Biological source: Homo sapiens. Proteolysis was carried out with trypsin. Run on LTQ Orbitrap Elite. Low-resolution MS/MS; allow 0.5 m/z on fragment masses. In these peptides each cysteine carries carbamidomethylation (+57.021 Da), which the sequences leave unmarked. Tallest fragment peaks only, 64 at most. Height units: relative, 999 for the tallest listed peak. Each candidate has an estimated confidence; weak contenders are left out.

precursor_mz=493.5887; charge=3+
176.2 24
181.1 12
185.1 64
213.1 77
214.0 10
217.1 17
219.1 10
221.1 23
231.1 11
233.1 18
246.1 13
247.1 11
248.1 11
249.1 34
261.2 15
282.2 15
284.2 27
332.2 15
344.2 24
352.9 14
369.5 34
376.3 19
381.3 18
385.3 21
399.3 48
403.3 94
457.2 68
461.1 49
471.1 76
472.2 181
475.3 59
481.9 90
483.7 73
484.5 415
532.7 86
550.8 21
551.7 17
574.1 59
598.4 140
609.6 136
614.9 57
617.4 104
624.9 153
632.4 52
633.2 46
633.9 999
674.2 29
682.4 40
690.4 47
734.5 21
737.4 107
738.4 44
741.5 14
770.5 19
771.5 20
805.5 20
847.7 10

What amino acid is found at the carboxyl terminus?
The residue is arginine (R).

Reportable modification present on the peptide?
Yes, specifically a heavy SILAC label on R13.

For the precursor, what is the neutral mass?
With 1.00728 as the proton mass, (m/z − 1.00728) × 3 = 1477.744 Da.

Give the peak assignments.
m/z 185.1: a2
m/z 213.1: b2
m/z 284.2: b3
m/z 403.3: y6++
m/z 532.7: y9++
m/z 598.4: y10++
m/z 624.9: y11-H2O++
m/z 633.9: y11++
m/z 674.2: b7
m/z 771.5: b8
m/z 805.5: y6

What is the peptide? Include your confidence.
VLAMSGDPNYLHR[Label:13C(6)]
Confidence in the match: very strong

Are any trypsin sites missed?
There are none.

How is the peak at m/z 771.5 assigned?
Peak at m/z 771.5, assigned b8: the first 8 residues (VLAMSGDP), charge 1+.